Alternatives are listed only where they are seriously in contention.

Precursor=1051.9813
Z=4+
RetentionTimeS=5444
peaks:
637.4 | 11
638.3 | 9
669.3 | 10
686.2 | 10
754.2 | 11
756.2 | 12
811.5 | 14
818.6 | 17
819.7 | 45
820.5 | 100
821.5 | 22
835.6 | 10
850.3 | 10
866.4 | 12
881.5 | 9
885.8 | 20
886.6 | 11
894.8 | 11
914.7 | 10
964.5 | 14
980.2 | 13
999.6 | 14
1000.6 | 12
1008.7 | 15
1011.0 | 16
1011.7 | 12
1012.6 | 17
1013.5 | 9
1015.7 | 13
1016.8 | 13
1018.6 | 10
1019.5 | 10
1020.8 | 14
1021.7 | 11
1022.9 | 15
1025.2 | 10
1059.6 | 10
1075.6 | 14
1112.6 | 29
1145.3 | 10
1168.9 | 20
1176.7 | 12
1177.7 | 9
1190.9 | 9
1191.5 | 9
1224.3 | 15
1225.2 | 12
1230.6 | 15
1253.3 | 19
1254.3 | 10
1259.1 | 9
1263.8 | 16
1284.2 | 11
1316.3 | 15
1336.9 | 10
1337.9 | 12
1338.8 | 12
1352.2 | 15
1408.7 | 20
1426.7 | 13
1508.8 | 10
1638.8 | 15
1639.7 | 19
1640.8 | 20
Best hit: unassigned

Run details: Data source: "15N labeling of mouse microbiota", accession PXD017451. The study follows the in vivo turnover of gut microbiota proteins in mice by feeding a 15N-labelled diet and collecting stool over 10 time points. Heavy-labelled samples were mixed 1:1 with an unlabelled day 0 reference and analysed by metaproteomics with protein stable isotope probing. The protein sample was treated with trypsin for digestion. Setup: LTQ Orbitrap Elite, CID. MS2 resolution: low (0.5 m/z tolerance).